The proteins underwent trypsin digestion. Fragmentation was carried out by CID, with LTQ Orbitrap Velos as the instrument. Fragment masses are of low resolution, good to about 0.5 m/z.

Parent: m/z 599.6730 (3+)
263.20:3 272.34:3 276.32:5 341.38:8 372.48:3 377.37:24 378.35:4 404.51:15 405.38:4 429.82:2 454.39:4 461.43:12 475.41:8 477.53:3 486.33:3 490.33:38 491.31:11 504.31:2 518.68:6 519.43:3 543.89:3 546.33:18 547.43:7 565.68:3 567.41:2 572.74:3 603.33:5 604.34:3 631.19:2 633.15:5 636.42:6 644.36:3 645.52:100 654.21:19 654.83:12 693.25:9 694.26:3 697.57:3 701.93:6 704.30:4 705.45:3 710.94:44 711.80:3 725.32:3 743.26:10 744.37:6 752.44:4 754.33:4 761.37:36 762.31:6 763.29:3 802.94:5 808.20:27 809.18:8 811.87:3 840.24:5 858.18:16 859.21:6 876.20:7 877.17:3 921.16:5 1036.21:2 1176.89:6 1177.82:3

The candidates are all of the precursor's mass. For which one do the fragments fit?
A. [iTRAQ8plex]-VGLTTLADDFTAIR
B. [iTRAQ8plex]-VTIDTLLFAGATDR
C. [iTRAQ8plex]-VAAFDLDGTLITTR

[iTRAQ8plex]-VAAFDLDGTLITTR, listed as C.

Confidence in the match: 0.99
Assigned peaks:
m/z 276.32: y(2)
m/z 377.37: y(3)
m/z 490.33: y(4)
m/z 603.33: y(5)
m/z 704.30: y(6)
m/z 697.57: y(13) 2+
m/z 475.41: b(2)
m/z 546.33: b(3)
m/z 693.25: b(4)
m/z 808.20: b(5)
m/z 461.43: b(6) 2+
m/z 654.21: b(10) 2+
m/z 710.94: b(11) 2+
m/z 645.52: b(10)-H2O 2+
m/z 404.51: b(1) or b(5) 2+
m/z 761.37: y(7) or b(12) 2+
m/z 378.35: y(3) isotope
m/z 491.31: y(4) isotope
m/z 694.26: b(4) isotope
m/z 809.18: b(5) isotope